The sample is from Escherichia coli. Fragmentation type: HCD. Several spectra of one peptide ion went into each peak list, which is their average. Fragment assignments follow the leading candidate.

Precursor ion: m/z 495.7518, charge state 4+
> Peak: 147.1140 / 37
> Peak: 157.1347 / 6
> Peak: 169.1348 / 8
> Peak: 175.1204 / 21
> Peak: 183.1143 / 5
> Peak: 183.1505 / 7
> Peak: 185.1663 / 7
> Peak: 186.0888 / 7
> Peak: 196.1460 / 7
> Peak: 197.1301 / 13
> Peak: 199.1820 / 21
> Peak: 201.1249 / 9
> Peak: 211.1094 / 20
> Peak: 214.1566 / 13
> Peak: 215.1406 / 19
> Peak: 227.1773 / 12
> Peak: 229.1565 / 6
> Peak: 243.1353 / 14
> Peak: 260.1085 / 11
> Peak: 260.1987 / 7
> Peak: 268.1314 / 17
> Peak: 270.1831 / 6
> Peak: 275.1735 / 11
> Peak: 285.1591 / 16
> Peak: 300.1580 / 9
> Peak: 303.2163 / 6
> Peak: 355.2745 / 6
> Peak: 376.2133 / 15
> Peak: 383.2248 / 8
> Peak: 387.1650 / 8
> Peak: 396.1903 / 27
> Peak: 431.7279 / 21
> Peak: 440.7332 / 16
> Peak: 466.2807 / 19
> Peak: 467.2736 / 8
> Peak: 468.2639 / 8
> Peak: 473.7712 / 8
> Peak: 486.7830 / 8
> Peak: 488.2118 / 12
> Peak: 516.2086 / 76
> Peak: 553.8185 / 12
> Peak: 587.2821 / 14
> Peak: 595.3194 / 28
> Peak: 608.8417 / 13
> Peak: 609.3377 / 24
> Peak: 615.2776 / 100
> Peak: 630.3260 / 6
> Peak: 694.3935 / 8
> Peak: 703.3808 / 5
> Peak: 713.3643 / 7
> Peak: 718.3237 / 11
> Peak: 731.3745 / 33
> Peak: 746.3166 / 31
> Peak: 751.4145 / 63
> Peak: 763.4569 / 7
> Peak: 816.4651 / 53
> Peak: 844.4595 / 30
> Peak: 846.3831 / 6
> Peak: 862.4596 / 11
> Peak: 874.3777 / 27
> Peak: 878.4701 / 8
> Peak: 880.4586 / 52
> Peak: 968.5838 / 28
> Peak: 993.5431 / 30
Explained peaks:
y1 175.1204
y2 303.2163
y3 466.2807
y4 595.3194
y5 694.3935
y6 751.4145
y6^2 376.2133
y7 880.4586
y7^2 440.7332
y8 993.5431
y9^2 553.8185
b3 387.1650
b4 516.2086
b5 615.2776
b6 746.3166
b7 874.3777
y7-18^2 431.7279
y10-18^2 608.8417
y10-17^2 609.3377
a4 488.2118
a5 587.2821
a6 718.3237
a7 846.3831
int(IL-28) 199.1820
int(LE-28) 215.1406
int(IL) 227.1773
int(LE) 243.1353
int(MQ) 260.1085
int(LEG) 300.1580
ID: DRDEVMQILEGVEYKR (near certain, 99%)
Modified residues: none
Formula: C84H138N24O29S
Monoisotopic mass: 1978.9782 Da
Share of listed intensity explained: 60%
Bonds covered: 13 of 15
Order not fixed by the main ion series: D1-D3